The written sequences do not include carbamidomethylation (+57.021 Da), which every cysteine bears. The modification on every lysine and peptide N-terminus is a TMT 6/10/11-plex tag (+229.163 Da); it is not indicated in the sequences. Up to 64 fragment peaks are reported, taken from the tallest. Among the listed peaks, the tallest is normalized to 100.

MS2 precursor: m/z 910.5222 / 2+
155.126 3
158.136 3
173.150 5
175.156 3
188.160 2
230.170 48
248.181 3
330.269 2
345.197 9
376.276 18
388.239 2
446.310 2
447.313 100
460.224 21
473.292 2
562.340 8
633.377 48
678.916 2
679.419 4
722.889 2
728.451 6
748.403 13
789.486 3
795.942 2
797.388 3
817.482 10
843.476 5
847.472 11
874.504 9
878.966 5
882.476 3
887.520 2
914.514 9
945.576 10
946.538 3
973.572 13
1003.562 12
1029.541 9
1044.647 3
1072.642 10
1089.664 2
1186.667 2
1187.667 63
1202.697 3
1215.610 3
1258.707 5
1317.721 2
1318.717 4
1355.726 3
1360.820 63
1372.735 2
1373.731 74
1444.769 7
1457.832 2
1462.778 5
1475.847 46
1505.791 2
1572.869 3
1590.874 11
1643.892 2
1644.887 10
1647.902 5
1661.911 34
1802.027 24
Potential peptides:
#1 DDKGVVDADAK: 99%
Modified residues: only the fixed ones
Chemical formula: C70[13C]12H137N16[15N]3O26
Precursor mass error: +0.1 ppm
Matched intensity: 76%
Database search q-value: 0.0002
Residues the ladder does not order: none
What each peak is: tag ion at 230.17 | b1 at 345.20 | y1 at 376.28 | y2 at 447.31 | b2 at 460.22 | DK internal at 473.29 | y3 at 562.34 | y4 at 633.38 | b10^2 at 722.89 | y5 at 748.40 | a3 at 789.49 | b3 at 817.48 | y6 at 847.47 | b4 at 874.50 | a5 at 945.58 | y7 at 946.54 | b5 at 973.57 | y8 at 1003.56 | a6 at 1044.65 | b6 at 1072.64 | b7 at 1187.67 | b8 at 1258.71 | b9-18 at 1355.73 | y9 at 1360.82 | b9 at 1373.73 | b10 at 1444.77 | y10-18 at 1457.83 | y10 at 1475.85

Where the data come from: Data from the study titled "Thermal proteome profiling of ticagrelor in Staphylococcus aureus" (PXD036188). Material from Staphylococcus aureus was analysed. Proteolysis was carried out with trypsin. The peptides were measured on Q Exactive.